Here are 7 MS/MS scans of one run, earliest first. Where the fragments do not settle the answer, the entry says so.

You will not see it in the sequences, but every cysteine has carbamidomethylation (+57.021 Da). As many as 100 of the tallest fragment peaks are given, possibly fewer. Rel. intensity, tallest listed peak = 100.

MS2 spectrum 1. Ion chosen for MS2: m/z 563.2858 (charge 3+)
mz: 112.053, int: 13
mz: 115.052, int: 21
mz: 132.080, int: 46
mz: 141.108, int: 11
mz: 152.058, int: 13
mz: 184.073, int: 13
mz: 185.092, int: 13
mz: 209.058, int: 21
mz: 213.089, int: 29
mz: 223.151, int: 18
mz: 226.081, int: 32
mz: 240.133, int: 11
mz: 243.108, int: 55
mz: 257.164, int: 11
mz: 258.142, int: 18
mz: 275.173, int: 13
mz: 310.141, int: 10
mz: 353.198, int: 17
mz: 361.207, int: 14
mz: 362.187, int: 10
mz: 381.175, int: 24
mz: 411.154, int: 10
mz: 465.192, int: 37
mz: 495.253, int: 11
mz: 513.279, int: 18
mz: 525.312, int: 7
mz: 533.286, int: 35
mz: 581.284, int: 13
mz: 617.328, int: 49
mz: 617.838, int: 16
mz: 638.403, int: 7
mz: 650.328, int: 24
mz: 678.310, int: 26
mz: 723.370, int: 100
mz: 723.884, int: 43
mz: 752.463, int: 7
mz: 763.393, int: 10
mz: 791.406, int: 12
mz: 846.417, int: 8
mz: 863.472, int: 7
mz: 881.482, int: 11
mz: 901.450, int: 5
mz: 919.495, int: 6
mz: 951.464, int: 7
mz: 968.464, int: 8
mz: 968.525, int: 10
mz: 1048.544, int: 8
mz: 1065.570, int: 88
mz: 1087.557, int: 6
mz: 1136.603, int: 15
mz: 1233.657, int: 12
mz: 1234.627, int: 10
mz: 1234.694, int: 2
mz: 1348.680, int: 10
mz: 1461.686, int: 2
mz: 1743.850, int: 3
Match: NQPDPAPSENLHIQK
ID confidence: 99%
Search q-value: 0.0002
Neutral mass: 1686.836 Da
Peak assignments: y2 at 275.173, y4 at 525.312, y5 at 638.403, y7 at 881.482, y8 at 968.525, y9 at 1065.570, y9++ at 533.286, y10 at 1136.603, y11 at 1233.657, y11++ at 617.328, y12 at 1348.680, y13++ at 723.370, b2 at 243.108, y2-NH3 at 258.142, y7-H2O at 863.472, y9-NH3 at 1048.544, b2-NH3 at 226.081, internal PS at 185.092, internal PDP at 310.141, internal PDPA at 381.175

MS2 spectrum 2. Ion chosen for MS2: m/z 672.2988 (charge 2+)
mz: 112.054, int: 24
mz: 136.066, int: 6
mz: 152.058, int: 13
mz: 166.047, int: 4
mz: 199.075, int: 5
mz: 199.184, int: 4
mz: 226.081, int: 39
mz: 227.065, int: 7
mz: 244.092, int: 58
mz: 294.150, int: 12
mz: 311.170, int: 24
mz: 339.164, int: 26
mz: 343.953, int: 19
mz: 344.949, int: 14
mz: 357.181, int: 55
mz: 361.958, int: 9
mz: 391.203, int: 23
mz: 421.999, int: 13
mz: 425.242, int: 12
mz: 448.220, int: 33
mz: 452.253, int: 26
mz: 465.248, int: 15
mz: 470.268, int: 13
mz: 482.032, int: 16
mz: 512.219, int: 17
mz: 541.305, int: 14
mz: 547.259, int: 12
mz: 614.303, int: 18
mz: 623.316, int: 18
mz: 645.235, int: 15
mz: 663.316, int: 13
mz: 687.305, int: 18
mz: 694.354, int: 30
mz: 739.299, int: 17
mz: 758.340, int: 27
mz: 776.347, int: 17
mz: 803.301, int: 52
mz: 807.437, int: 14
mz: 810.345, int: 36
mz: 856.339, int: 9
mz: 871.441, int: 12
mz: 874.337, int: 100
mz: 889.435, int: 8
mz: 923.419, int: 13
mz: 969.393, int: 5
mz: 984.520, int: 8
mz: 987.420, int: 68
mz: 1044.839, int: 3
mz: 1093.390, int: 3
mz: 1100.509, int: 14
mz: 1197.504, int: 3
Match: ENIIASASS[+79.9663]PM[+15.9949]K
ID confidence: 65%
Not ruled out: ENIIASAS[+79.9663]SPM[+15.9949]K, probability 30%
The peaks do not settle the modification site.
Neutral mass: 1342.583 Da
Peak assignments (best match): y2 at 294.150, y3 at 391.203, y5 at 645.235, y7 at 803.301, y8 at 874.337, y9 at 987.420, y10 at 1100.509, b2 at 244.092, b3 at 357.181, b4 at 470.268, b5 at 541.305, b11 at 1197.504, y5-H3PO4 at 547.259, y8-H3PO4 at 776.347, y8-CH4SO at 810.345, y8-H2O at 856.339, y9-H3PO4 at 889.435, y9-H2O at 969.393, b2-H2O at 226.081, b2-NH3 at 227.065, b3-H2O at 339.164, b4-H2O at 452.253, prec-H3PO4++ at 623.316

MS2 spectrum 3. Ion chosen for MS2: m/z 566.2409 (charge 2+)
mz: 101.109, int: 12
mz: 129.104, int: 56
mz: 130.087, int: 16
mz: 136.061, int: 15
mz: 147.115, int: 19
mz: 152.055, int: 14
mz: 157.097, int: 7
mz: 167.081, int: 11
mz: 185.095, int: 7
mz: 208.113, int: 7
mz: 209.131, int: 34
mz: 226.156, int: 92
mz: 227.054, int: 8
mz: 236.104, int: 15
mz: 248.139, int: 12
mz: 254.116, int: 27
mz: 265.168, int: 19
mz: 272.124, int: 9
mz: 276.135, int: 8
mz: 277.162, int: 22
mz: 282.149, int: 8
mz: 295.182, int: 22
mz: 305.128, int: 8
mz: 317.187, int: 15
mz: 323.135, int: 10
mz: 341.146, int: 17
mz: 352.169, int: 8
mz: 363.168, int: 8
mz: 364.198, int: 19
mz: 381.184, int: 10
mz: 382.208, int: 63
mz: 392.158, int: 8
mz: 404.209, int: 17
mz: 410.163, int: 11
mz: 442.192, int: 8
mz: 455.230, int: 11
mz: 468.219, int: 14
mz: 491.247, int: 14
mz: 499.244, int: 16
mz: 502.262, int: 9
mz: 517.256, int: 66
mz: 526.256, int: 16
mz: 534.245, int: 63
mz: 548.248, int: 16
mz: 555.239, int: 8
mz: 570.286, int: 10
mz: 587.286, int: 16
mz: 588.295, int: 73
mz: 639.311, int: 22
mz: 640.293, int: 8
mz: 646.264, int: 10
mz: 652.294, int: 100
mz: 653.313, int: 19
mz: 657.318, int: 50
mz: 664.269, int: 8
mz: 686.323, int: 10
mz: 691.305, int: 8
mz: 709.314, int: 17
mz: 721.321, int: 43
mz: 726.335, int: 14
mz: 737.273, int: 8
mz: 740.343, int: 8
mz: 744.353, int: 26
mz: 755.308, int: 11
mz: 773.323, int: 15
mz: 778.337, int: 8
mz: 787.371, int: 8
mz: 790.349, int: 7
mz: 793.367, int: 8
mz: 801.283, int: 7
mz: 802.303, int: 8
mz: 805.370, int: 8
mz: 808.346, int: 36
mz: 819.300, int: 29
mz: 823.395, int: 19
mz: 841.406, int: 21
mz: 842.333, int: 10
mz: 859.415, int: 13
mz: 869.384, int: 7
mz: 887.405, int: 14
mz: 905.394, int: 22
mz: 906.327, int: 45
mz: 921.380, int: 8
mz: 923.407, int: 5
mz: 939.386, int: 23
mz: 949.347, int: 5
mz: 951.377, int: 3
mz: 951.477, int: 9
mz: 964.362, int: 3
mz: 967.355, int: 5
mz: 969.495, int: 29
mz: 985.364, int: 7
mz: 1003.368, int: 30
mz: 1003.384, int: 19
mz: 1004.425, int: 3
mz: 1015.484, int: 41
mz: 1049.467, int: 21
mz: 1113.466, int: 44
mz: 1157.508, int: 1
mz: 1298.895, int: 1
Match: KPSS[+79.9663]PSSSM[+15.9949]K
ID confidence: 85%
Not ruled out: KPS[+79.9663]SPSSSM[+15.9949]K, probability 10%
The peaks do not settle the modification site.
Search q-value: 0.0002
Neutral mass: 1130.467 Da
Peak assignments (best match): y1 at 147.115, y3 at 381.184, y4 at 468.219, y5 at 555.239, y6 at 652.294, y7 at 819.300, y8 at 906.327, y9 at 1003.384, b2 at 226.156, b6 at 664.269, b9 at 985.364, y1-H2O at 129.104, y1-NH3 at 130.087, y3-H2O at 363.168, y5-CH4SO at 491.247, y7-H3PO4 at 721.321, y7-H2O at 801.283, y8-H3PO4 at 808.346, y8-CH4SO at 842.333, y9-H3PO4 at 905.394, y9-CH4SO at 939.386, b2-NH3 at 209.131, b3-H2O at 295.182, b4-H3PO4 at 382.208, b6-H2O at 646.264, b7-H3PO4 at 653.313, b8-H3PO4 at 740.343, b9-H3PO4 at 887.405, b9-CH4SO at 921.380, b9-H2O at 967.355, a1 at 101.109, prec-H3PO4++ at 517.256, prec-CH4SO++ at 534.245, internal PSS-H2O at 254.116, internal PSS at 272.124

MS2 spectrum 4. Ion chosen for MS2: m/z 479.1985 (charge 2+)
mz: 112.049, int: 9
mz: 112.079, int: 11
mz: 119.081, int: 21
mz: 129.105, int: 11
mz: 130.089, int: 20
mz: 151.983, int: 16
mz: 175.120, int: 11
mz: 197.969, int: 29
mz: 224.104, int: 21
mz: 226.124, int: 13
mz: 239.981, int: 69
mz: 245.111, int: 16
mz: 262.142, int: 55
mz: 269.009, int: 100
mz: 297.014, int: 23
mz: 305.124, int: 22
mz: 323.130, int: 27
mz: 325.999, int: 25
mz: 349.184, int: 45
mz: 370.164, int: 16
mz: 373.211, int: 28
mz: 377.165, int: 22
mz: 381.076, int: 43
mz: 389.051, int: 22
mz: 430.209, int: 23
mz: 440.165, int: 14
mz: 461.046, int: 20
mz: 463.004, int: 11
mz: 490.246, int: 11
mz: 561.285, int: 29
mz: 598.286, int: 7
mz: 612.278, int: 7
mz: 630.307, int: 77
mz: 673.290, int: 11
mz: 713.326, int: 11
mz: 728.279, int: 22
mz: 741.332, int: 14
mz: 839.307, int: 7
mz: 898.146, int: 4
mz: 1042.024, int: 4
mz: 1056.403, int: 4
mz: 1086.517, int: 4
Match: TQS[+79.9663]AIDDK
ID confidence: 99%
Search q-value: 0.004
Neutral mass: 956.382 Da
Peak assignments: y2 at 262.142, y3 at 377.165, y4 at 490.246, y5 at 561.285, y6 at 728.279, y1-NH3 at 130.089, y2-NH3 at 245.111, y6-H3PO4 at 630.307, y7-NH3 at 839.307, b6-H3PO4 at 598.286, prec-H3PO4++ at 430.209

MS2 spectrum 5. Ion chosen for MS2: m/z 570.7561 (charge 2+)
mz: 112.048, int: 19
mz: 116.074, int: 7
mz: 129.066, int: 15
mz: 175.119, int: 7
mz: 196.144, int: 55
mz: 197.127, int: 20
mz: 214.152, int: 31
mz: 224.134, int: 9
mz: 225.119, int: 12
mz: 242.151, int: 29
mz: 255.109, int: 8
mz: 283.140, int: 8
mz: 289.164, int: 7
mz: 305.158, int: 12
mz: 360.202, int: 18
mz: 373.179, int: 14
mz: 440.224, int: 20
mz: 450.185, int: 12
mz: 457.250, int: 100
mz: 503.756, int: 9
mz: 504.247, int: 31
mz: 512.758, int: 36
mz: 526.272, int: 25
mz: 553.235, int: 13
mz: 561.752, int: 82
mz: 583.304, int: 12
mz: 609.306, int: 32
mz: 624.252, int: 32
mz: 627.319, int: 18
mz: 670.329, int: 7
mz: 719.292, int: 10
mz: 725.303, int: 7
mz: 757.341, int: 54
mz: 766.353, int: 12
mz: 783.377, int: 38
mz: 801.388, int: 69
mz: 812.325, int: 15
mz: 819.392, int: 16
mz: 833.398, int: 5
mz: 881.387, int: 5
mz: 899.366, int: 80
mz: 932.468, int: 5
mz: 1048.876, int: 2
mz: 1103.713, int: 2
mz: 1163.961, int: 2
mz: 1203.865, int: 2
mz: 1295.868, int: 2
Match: QISSTS[+79.9663]PANR
ID confidence: 99%
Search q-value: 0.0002
Neutral mass: 1139.498 Da
Peak assignments: y1 at 175.119, y2 at 289.164, y3 at 360.202, y4 at 457.250, y5 at 624.252, y6 at 725.303, y7 at 812.325, y8 at 899.366, y8++ at 450.185, b2 at 242.151, y4-NH3 at 440.224, y5-H3PO4 at 526.272, y6-H3PO4 at 627.319, y8-H3PO4 at 801.388, b2-NH3 at 225.119, a2 at 214.152, prec-H2O++ at 561.752, internal PAN at 283.140

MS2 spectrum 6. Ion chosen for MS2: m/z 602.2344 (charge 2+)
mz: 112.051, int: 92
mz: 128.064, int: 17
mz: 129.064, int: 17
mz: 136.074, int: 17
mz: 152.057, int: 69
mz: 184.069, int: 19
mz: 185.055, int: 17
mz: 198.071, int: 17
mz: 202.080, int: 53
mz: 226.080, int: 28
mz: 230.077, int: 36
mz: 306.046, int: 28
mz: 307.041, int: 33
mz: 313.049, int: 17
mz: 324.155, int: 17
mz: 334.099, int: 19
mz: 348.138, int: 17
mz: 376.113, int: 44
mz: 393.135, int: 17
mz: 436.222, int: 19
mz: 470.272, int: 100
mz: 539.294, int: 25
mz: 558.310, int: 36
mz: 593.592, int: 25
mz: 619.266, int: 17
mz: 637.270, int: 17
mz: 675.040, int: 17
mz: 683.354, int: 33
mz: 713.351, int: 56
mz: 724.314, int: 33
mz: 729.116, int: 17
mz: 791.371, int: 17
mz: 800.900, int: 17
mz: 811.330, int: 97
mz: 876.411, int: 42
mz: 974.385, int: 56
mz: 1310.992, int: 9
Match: NDYSSS[+79.9663]PPTR
ID confidence: 99%
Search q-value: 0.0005
Neutral mass: 1202.454 Da
Peak assignments: y4 at 470.272, y5 at 637.270, y6 at 724.314, y7 at 811.330, y8 at 974.385, b2 at 230.077, b3 at 393.135, y5-H3PO4 at 539.294, y5-H2O at 619.266, y7-H3PO4 at 713.351, y8-H3PO4 at 876.411, b3-NH3 at 376.113, a2 at 202.080, immonium Y at 136.074

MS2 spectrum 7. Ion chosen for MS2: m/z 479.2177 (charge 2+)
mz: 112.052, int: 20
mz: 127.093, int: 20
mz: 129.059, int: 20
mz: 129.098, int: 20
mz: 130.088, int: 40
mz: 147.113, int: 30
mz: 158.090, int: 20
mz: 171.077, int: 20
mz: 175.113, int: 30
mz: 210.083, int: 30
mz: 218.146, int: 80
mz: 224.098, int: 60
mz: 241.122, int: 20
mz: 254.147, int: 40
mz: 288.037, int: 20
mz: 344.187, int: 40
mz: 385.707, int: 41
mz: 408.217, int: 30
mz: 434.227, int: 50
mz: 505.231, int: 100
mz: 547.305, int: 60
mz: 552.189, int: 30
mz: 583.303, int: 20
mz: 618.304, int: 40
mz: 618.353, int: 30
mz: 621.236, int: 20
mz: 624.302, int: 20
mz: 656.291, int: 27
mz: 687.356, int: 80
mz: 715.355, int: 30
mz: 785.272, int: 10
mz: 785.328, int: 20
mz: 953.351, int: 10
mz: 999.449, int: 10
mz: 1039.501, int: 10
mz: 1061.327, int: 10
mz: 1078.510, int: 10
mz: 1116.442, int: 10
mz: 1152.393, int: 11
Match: ATS[+79.9663]ALSEAK
ID confidence: 90%
Not ruled out: AT[+79.9663]SALSEAK, probability 5%
The peaks do not settle the modification site.
Neutral mass: 956.421 Da
Peak assignments (best match): y1 at 147.113, y2 at 218.146, y4 at 434.227, y5 at 547.305, y6 at 618.353, y1-NH3 at 130.088, y7-H3PO4 at 687.356, y7-H3PO4++ at 344.187

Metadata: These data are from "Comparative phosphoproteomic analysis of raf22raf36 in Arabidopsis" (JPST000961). Taxon: Arabidopsis thaliana. The study examines how the Raf-like kinases Raf36 and Raf22, which act downstream of SnRK2 kinases, shape abscisic acid (ABA) signalling in Arabidopsis. Phosphoproteomes of wild-type and raf22raf36-1 double mutant plants were compared to find proteins phosphorylated downstream of these kinases. The digest was prepared with trypsin. Acquisition was done on TripleTOF 5600.